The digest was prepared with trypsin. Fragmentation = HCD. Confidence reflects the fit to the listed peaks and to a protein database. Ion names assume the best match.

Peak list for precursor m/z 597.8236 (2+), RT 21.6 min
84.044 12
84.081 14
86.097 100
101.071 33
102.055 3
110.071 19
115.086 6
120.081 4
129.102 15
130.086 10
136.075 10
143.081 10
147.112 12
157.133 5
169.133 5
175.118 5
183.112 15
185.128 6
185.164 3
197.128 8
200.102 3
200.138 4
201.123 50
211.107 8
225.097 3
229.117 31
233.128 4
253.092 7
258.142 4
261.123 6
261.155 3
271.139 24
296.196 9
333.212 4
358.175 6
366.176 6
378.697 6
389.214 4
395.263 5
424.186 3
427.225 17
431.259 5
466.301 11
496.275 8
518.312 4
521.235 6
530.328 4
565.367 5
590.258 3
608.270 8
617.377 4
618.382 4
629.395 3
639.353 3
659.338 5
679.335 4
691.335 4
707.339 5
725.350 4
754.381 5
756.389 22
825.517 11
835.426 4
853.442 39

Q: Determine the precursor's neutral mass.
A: Using (m/z − 1.00728) × 2, the mass is 1193.633 Da.

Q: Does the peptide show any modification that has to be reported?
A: No, none.

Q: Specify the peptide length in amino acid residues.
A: Residue count: 10.

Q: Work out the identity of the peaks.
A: 147.112 y1 +K; 333.212 y3 +SV; 496.275 y4 +Y; 659.338 y5 +Y; 756.389 y6 +P; 378.697 y6²⁺; 853.442 y7 +P; 427.225 y7²⁺; 229.117 b2 +EV; 129.102 y1-H2O; 130.086 y1-NH3; 835.426 y7-H2O; 211.107 b2-H2O; 102.055 a1; 201.123 a2; 233.128 int(PY-CO); 261.123 int(PY); 358.175 int(PPY); 424.186 int(PYY); 521.235 int(PPYY); 608.270 int(PPYYS); 707.339 int(PPYYSV); 84.044 imm. E-H2O; 84.081 imm. K-NH3; 86.097 imm. L/I; 136.075 imm. Y

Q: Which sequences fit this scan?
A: EVIPPYYSVK
How sure: confident, 99%